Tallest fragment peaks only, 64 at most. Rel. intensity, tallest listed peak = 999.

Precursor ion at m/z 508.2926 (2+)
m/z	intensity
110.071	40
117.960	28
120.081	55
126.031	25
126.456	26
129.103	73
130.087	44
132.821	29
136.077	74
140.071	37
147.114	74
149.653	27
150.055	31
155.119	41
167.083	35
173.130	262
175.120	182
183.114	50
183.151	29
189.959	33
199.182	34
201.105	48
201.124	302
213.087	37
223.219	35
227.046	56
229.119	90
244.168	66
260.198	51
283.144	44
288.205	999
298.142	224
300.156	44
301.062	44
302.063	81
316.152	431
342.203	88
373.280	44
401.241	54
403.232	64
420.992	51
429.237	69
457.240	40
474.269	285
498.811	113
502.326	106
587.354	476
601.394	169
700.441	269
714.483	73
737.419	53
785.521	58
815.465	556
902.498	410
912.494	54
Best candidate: LDSIIAEVR, firm, 99%
Modifications: none
Chemical formula: C44H78N12O15
Calculated mass: 1014.5710 Da
Intensity explained: 43%
Bonds covered: 7 of 8
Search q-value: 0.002
Peptide ends: one end was not made by the enzyme
Order not shown by the fragments: E7-V8
Labelled peaks: y5 = 587.354; b3 = 316.152; y8 = 902.498; a2 = 201.124; y4 = 474.269; y6 = 700.441; b3-H2O = 298.142; y1 = 175.120; b2 = 229.119; b4 = 429.237; y3 = 403.232; a4 = 401.241; internal AEV = 300.156; y4-NH3 = 457.240

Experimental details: Origin (species): Homo sapiens. Recorded for this sample: material: BCL6 immunocomplex gel band; extract: BCL6 immunoprecipitation, in-gel trypsin digest; treatment: bait: BCL6. Cleavage enzyme: trypsin. For these measurements the instrument was Orbitrap Fusion Lumos and fragmentation was done by HCD.